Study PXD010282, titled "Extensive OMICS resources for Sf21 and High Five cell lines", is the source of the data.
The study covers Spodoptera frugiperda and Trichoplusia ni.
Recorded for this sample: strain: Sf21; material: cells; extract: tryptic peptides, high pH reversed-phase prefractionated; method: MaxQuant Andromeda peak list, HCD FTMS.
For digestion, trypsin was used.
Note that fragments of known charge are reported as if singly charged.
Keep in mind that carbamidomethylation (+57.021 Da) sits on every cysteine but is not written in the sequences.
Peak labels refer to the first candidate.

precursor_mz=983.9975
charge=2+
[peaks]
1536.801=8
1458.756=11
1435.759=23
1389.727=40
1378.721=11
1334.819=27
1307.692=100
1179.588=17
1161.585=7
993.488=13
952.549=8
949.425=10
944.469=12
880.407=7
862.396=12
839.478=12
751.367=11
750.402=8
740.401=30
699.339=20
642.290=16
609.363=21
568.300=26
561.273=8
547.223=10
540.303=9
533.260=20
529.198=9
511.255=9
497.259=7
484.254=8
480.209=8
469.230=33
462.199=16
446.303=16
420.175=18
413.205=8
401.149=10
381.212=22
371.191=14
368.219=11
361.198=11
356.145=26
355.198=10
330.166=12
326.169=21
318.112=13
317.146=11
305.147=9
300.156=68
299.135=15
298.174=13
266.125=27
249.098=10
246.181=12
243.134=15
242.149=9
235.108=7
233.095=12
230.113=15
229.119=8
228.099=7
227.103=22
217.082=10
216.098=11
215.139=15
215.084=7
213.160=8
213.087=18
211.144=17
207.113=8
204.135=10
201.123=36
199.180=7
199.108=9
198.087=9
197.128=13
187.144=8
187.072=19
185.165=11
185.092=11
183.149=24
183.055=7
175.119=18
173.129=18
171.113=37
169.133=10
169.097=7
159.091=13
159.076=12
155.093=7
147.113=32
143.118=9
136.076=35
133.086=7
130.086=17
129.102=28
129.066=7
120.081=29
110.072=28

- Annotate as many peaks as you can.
  y1 +K 147.113
y2 +V 246.181
y4 +SL 446.303
y5 +Y 609.363
y6 +M 740.401
y7 +V 839.478
y8 +L 952.549
y11 +PEE 1307.692
y12 +A 1378.721
y13 +G 1435.759
y14 +T 1536.801
b2 +LG 171.113
b3 +E 300.156
y1-H2O 129.102
y1-NH3 130.086
b7-H2O 642.290
a2 143.118
int(TGA) 230.113
int(GEM) 318.112
int(PEE) 356.145
int(PEEL) 469.230
int(PEELV) 568.300
int(PEELVM) 699.339
imm. Y 136.076

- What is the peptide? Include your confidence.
  #1 LGEMTGAPEELVMYSLVK (confident)

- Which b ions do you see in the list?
  b2 and b3.